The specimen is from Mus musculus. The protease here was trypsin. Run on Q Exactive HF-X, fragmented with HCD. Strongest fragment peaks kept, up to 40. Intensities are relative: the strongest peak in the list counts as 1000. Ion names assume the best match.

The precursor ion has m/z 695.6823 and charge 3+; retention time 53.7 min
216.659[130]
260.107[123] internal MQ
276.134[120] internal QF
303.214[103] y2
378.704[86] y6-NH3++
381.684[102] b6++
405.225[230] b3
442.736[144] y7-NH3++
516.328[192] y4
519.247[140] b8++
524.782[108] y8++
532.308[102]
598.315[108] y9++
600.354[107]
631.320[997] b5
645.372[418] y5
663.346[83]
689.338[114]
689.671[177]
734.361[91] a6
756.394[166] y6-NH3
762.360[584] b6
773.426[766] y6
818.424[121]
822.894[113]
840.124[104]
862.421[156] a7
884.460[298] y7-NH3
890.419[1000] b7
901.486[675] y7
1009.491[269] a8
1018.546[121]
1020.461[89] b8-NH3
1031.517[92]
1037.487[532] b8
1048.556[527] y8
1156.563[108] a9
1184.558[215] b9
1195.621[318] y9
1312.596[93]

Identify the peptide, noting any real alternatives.
RTFPEMQFFQQENVRK
Probability correct: 99%
Alternatives: none close

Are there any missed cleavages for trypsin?
2 in total, after R1 and R15.

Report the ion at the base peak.
Peak at m/z 890.419, assigned b7: the first 7 residues (RTFPEMQ), charge 1+.

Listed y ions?
y2, y4, y5, y6, y7, y8 and y9.

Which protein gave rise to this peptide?
TBC1 domain family member 5 (Tbc1d5, Q80XQ2), residues 169 to 184 (not unique: other genes encoding it, 1).